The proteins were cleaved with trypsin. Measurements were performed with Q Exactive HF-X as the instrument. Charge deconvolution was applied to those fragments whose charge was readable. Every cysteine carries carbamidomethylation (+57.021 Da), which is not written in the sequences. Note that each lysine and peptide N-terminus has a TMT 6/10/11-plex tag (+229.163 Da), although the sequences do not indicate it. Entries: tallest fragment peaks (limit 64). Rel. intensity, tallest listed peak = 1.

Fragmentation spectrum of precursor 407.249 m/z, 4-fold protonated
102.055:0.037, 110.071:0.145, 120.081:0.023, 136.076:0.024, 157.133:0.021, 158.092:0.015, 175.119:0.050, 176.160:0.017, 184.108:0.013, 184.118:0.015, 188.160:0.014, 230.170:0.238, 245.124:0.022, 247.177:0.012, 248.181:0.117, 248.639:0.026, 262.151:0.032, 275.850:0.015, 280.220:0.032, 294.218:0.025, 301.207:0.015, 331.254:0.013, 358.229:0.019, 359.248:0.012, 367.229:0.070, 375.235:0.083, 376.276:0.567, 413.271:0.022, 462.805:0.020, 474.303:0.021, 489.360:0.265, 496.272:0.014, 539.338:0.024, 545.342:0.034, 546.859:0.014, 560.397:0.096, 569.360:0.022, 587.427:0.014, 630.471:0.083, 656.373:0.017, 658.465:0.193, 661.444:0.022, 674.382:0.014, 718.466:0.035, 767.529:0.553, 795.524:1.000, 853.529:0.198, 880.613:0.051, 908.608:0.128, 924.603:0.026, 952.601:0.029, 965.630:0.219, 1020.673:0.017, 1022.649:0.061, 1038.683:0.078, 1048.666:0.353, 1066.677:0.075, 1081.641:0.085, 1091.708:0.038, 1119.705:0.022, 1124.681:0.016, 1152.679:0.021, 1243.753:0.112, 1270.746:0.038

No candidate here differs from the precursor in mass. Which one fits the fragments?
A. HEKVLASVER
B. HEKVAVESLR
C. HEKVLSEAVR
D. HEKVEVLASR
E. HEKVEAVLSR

The answer is E. Matching the b and y ions to the spectrum gives 8 for A, 9 for B, 8 for C, 11 for D and 14 for E.

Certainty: very high, 99%
Peaks accounted for: whole tag = 230.170, b3 = 853.529, imm H = 110.071, b5 = 1081.641, y3 = 375.235, b1 = 367.229, y1 = 175.119, imm E = 102.055, y5 = 545.342, y2 = 262.151, b4 = 952.601, b2(2+) = 248.639, a4 = 924.603, y2-NH3 = 245.124, b6 = 1152.679, y4 = 474.303, y6-H2O = 656.373, a6 = 1124.681, b1(2+) = 184.118, y1-NH3 = 158.092, y6 = 674.382, b2 = 496.272